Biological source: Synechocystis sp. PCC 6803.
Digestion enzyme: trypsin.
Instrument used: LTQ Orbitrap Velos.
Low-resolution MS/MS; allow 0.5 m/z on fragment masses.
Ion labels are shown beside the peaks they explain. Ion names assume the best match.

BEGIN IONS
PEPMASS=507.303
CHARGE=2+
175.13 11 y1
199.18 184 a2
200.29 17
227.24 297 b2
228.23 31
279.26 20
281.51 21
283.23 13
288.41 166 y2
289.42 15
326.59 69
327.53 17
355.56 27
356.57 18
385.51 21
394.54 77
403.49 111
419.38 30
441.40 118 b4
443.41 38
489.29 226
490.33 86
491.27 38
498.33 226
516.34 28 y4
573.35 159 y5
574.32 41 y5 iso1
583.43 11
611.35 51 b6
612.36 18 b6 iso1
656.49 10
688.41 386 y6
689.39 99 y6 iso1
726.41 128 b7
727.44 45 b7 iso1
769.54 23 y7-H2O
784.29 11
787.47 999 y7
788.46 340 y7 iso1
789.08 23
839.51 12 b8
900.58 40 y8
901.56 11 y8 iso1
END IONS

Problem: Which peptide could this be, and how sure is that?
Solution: ILVDGIDIR
Conf.: high, 99%

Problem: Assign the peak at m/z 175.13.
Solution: The ion y1 accounts for m/z 175.13: the last residue (R), charge 1+.

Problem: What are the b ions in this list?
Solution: b2, b4, b6, b7 and b8.

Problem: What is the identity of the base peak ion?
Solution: m/z 787.47, ion y7, the last 7 residues (VDGIDIR), charge 1+.

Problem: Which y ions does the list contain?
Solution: y1, y2, y4, y5, y6, y7 and y8.